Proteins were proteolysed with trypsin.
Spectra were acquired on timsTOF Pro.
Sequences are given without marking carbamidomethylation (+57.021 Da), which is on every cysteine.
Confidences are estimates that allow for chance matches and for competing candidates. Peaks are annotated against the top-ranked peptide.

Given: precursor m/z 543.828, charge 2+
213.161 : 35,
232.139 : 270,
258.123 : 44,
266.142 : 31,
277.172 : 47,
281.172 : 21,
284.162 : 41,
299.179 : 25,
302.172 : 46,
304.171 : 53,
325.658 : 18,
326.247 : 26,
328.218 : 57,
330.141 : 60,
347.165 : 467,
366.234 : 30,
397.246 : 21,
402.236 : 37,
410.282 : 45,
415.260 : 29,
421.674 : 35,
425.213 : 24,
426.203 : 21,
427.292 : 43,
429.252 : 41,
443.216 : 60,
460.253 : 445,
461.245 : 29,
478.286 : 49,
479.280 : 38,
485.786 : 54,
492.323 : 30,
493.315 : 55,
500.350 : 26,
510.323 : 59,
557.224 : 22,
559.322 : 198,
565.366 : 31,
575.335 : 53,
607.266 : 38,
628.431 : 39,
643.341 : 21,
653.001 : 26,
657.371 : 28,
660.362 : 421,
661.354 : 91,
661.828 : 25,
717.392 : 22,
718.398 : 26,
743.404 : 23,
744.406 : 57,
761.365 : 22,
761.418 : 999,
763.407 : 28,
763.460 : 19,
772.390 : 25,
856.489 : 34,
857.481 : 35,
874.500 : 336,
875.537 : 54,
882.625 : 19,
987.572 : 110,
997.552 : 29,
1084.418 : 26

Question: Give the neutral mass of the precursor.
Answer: First m/z − 1.00728, then × 2: 1085.641 Da.

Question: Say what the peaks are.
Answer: y(2) at 232.14, y(3) at 347.17, y(4) at 460.25, y(5) at 559.32, y(6) at 660.36, y(7) at 761.42, y(8) at 874.50, y(9) at 987.57, b(2) at 213.16, b(3) at 326.25, b(4) at 427.29, y(3)-NH3 at 330.14, y(4)-NH3 at 443.22, y(6)-NH3 at 643.34, y(7)-H2O at 743.40, y(8)-H2O at 856.49, y(8)-NH3 at 857.48, y(9)-NH3^2 at 485.79, b(5)-H2O at 510.32, int TTV-H2O at 284.16, int TTV at 302.17

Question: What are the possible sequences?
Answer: VLITTVLN[Deamidated]GR - confident

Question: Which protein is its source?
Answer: Cytochrome c oxidase polypeptide II (CCNA_01144, A0A0H3C5Q4), residues 64 to 73.

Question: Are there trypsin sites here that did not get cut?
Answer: No, none.